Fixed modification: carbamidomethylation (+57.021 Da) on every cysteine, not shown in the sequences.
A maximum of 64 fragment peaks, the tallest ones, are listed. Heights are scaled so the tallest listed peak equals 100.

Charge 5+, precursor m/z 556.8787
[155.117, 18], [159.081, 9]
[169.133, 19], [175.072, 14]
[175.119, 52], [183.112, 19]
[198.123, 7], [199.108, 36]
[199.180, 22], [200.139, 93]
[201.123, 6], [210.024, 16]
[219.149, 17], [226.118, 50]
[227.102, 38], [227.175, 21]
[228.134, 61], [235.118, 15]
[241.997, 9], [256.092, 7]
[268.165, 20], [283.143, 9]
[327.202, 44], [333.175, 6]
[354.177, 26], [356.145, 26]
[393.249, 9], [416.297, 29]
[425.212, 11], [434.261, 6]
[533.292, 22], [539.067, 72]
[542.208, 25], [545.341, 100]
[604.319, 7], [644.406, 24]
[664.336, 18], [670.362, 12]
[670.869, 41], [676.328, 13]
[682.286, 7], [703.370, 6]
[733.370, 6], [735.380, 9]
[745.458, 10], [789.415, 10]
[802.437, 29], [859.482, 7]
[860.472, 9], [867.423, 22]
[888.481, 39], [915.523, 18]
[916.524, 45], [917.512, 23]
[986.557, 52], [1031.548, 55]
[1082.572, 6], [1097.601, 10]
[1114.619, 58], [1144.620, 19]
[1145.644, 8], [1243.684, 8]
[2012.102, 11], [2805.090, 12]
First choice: SSPEEADSAMAARPHVLDGNTVELKR (90%)
PTMs: none
Molecular formula: C115H190N36O42S
Explained intensity: 35%
Cleavages seen: 11 of 25
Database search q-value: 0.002
Measured neutral mass: 2779.357 Da
Annotation:
175.12 y1
416.30 y3
545.34 y4
644.41 y5
745.46 y6
916.52 y8
1031.55 y9
1144.62 y10
1243.68 y11
888.48 y16^2+
175.07 b2
200.14 y3-17^2+
356.15 internal-PEE
542.21 internal-PEEAD

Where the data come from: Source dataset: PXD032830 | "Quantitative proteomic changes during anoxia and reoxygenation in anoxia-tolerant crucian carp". The sample: organism: Carassius carassius. Digestion of the proteins employed trypsin. Which instrument? Q Exactive.